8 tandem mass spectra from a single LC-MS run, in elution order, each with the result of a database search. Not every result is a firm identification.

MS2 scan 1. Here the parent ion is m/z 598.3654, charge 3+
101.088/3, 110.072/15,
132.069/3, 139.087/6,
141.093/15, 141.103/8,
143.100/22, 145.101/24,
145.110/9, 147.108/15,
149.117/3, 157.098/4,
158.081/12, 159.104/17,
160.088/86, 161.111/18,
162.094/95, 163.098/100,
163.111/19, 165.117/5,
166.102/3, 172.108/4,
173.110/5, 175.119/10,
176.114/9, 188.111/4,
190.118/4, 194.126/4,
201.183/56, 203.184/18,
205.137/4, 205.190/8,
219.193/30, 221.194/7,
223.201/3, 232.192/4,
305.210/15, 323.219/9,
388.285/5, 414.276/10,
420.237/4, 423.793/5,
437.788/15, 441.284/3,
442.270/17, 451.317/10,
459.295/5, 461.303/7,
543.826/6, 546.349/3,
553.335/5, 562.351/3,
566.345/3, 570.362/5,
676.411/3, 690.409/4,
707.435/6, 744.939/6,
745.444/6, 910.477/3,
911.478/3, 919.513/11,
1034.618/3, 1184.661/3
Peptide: [iTRAQ8plex]-HK[iTRAQ8plex]PDQQK[iTRAQ8plex], tentative
Fragment matches: 442.270 = b1, 110.072 = immonium H, 437.788 = b2 2+, 305.210 = cleaved tag, 919.513 = y5, 451.317 = y1, 414.276 = a1, 707.435 = y3, 543.826 = b4 2+, 690.409 = y3-NH3, 676.411 = y6 2+, 562.351 = y2-NH3

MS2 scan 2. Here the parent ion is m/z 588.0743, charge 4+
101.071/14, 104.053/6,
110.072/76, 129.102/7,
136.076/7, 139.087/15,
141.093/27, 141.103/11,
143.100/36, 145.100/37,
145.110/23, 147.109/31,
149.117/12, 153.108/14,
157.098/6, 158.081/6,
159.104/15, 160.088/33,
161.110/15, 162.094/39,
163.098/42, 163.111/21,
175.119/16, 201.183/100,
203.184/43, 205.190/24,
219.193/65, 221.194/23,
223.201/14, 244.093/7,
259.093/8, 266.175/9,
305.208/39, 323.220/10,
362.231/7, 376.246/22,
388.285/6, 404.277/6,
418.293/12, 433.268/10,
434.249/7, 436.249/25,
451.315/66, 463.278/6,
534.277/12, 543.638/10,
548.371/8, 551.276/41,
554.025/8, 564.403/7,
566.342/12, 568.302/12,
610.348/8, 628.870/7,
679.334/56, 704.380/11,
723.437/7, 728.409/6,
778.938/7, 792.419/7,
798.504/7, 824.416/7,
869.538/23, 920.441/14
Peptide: [iTRAQ8plex]-MDQITAQK[iTRAQ8plex]EEDK[iTRAQ8plex] with an M+1 precursor, confident
Fragment matches: 451.315 = y1, 679.334 = b3, 551.276 = b2, 305.208 = cleaved tag, 436.249 = b1, 101.071 = immonium Q, 566.342 = y2, 824.416 = y4, 792.419 = b4, 778.938 = y8 2+, 628.870 = y5 2+, 104.053 = immonium M, 728.409 = y7 2+

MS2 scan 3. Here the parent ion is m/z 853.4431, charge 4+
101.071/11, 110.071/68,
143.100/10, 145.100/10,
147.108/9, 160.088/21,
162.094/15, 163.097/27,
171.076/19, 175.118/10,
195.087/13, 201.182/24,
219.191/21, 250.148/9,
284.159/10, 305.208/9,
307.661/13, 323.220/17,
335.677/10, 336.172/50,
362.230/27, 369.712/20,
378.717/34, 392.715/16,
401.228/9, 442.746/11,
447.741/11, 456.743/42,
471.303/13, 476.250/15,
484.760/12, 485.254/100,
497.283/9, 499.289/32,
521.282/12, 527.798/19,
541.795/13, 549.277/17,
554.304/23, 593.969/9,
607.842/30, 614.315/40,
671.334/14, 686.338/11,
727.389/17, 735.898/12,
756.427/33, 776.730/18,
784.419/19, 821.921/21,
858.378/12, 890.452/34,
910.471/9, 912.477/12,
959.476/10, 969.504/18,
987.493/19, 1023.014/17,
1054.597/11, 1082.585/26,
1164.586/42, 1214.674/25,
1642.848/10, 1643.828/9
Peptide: no reliable match

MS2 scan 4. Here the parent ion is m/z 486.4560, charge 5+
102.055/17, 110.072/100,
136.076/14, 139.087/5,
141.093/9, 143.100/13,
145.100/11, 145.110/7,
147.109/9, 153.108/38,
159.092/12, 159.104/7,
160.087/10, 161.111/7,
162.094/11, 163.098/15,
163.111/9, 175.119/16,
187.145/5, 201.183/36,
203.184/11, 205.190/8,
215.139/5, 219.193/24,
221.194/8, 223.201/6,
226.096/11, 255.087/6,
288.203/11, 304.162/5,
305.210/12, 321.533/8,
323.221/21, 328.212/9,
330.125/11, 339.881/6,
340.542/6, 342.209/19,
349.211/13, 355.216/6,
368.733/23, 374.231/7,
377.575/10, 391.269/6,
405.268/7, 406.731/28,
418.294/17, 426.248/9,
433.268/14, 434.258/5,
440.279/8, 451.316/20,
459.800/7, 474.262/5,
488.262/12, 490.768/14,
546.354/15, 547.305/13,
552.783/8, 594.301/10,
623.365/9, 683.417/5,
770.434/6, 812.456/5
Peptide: [iTRAQ8plex]-QLHEYETELEDERK[iTRAQ8plex] with an M+1 precursor, confident
Fragment matches: 110.072 = immonium H, 406.731 = b4 2+, 368.733 = y3 2+, 451.316 = y1, 342.209 = b3 2+, 102.055 = immonium E, 546.354 = b2, 490.768 = y5 2+, 433.268 = b1, 136.076 = immonium Y, 547.305 = y6 2+, 488.262 = b5 2+, 305.210 = cleaved tag, 594.301 = b7-H2O 2+, 426.248 = y4 2+, 552.783 = b6 2+, 812.456 = b4, 683.417 = b3

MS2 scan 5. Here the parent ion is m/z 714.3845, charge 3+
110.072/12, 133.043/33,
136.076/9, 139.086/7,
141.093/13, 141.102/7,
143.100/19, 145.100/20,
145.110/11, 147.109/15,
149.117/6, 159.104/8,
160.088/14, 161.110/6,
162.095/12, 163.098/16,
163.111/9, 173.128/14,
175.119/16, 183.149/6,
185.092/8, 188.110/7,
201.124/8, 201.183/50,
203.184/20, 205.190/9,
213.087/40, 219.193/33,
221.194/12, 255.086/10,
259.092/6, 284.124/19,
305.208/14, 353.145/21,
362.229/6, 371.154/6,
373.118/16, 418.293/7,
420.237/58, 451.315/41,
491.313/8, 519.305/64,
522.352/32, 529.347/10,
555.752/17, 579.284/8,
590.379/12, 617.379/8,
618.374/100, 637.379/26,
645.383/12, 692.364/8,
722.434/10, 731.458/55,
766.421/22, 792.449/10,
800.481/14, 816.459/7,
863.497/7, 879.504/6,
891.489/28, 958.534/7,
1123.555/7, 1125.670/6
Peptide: [iTRAQ8plex]-DVVIC[Carbamidomethyl]PDASLEDAK[iTRAQ8plex] with an M+1 precursor, confident
Fragment matches: 618.374 = b3, 519.305 = b2, 420.237 = b1, 731.458 = b4, 451.315 = y1, 213.087 = internal-PD, 133.043 = immonium C(cam), 522.352 = y2, 891.489 = b5, 637.379 = y3, 766.421 = y4, 284.124 = internal-PDA, 373.118 = internal-C[Carbamidomethyl]PD, 305.208 = cleaved tag, 173.128 = internal-SL-CO, 590.379 = a3, 491.313 = a2, 185.092 = internal-PD-CO, 201.124 = internal-SL, 863.497 = a5, 879.504 = y5, 371.154 = internal-PDAS

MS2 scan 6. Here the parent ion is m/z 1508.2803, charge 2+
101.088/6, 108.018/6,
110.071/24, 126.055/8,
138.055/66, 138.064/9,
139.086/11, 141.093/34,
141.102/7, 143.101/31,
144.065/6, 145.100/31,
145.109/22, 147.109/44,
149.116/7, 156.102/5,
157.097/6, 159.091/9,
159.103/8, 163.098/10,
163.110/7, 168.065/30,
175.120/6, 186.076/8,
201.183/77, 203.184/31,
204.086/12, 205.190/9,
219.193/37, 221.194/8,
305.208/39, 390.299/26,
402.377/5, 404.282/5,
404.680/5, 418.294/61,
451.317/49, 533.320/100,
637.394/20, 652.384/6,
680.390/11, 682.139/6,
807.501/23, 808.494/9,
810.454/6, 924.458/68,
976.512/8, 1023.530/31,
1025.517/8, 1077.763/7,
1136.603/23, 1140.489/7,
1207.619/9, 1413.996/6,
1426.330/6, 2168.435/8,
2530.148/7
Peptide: [iTRAQ8plex]-IDFEDVIAEPEGTHSFDGIWK[iTRAQ8plex] with an M+2 precursor, fairly confident
Fragment matches: 533.320 = b2, 924.458 = b5, 418.294 = b1, 451.317 = y1, 1023.530 = b6, 390.299 = a1, 110.071 = immonium H, 807.501 = y4, 1136.603 = b7, 637.394 = y2, 680.390 = b3, 159.091 = immonium W

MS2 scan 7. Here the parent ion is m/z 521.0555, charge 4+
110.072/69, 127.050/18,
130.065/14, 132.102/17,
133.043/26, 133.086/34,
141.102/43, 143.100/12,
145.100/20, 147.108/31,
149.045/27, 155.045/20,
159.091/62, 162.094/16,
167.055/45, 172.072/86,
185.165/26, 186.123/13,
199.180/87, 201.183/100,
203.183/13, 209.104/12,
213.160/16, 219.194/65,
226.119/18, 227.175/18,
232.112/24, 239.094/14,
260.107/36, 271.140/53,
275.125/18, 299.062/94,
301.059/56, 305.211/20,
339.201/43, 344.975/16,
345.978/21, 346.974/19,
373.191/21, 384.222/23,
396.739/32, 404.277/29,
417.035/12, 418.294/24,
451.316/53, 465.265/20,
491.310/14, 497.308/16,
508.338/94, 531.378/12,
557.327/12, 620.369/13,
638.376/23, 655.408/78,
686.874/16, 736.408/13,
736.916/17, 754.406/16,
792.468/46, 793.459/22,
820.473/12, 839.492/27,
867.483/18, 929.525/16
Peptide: LLGNVLVC[Carbamidomethyl]VLAHHFGK[iTRAQ8plex], confident
Fragment matches: 508.338 = y2, 199.180 = a2, 655.408 = y3, 110.072 = immonium H, 451.316 = y1, 271.140 = internal-GNV, 792.468 = y4, 396.739 = y4 2+, 133.043 = immonium C(cam), 638.376 = y3-NH3, 384.222 = internal-LGNV, 373.191 = internal-LVC[Carbamidomethyl], 305.211 = cleaved tag, 465.265 = y5 2+, 227.175 = b2, 736.916 = y10 2+ M+1, 929.525 = y5, 686.874 = y9 2+, 497.308 = b5, 491.310 = y2-NH3, 736.408 = y10 2+, 557.327 = y7 2+

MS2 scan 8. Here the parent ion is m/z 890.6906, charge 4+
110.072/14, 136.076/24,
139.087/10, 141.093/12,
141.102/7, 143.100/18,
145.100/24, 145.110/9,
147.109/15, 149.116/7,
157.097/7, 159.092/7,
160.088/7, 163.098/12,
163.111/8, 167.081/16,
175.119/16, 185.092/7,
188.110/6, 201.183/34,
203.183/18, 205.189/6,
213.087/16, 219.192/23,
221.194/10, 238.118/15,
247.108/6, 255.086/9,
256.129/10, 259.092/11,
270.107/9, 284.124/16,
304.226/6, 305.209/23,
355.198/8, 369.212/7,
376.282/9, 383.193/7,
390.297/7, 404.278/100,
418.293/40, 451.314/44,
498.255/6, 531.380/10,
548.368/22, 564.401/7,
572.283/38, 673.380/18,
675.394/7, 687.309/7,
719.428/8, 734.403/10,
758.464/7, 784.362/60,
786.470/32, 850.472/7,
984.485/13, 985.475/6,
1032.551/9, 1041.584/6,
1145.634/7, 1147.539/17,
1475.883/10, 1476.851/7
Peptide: [iTRAQ8plex]-VPDGLPSALEQLYMEHNNVYTVPDSYFR with an M+1 precursor, leaning / [iTRAQ8plex]-VPDGLPSALEQLYMEHN[Deamidated]NVYTVPDSYFR, doubtful / [iTRAQ8plex]-VPDGLPSALEQLYMEHNN[Deamidated]VYTVPDSYFR, doubtful
Fragment matches, assuming the first: 404.278 = b1, 784.362 = y6, 572.283 = y4, 786.470 = b5, 136.076 = immonium Y, 673.380 = b4, 1147.539 = y9, 175.119 = y1, 238.118 = internal-PSA-H2O, 110.072 = immonium H, 984.485 = y8, 256.129 = internal-PSA, 376.282 = a1, 270.107 = internal-PDG, 355.198 = internal-GLPS, 687.309 = y5, 383.193 = internal-PDGL, 369.212 = internal-LPSA, 1041.584 = b8, 498.255 = internal-PSALE

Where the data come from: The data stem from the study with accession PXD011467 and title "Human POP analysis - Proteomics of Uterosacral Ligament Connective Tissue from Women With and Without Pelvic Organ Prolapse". Sample: Homo sapiens. Recorded for this sample: material: uterosacral ligament connective tissue. Protein digestion was performed with trypsin. Run on Q Exactive.